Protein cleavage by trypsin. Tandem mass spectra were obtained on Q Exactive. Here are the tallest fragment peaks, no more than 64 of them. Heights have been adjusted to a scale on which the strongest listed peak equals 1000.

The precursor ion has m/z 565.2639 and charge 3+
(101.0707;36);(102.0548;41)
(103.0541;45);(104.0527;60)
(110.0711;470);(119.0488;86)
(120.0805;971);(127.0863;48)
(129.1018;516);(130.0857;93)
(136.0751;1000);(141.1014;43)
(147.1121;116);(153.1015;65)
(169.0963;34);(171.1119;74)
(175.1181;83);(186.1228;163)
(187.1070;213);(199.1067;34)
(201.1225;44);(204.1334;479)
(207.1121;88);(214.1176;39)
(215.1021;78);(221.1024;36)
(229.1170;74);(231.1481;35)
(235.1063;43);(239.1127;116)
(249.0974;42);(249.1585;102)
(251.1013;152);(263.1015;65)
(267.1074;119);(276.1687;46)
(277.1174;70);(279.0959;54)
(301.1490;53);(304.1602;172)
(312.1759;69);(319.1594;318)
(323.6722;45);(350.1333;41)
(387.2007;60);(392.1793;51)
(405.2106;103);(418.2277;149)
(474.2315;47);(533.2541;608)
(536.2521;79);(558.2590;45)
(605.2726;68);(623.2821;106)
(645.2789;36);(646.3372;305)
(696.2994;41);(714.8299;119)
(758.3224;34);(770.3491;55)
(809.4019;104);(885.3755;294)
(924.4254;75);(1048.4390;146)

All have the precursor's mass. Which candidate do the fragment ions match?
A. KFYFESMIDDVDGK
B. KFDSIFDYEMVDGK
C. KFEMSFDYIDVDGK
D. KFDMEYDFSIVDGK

The answer is C, KFEMSFDYIDVDGK. b and y ions with a match: 6 for A, 5 for B, 16 for C and 5 for D.

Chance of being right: 99%
Labelled peaks:
147.1121 → y1
204.1334 → y2
319.1594 → y3
418.2277 → y4
533.2541 → y5
646.3372 → y6
323.6722 → y6²⁺
809.4019 → y7
924.4254 → y8
276.1687 → b2
405.2106 → b3
536.2521 → b4
623.2821 → b5
770.3491 → b6
885.3755 → b7
1048.4390 → b8
129.1018 → y1-H2O
130.0857 → y1-NH3
186.1228 → y2-H2O
187.1070 → y2-NH3
301.1490 → y3-H2O
387.2007 → b3-H2O
605.2726 → b5-H2O
201.1225 → internal ID-CO
207.1121 → internal SF-CO
215.1021 → internal DV
229.1170 → internal ID
235.1063 → internal SF
251.1013 → internal DY-CO
263.1015 → internal FD
277.1174 → internal FE
279.0959 → internal DY
350.1333 → internal SFD
392.1793 → internal DYI
102.0548 → imm(E)
104.0527 → imm(M)
120.0805 → imm(F)
136.0751 → imm(Y)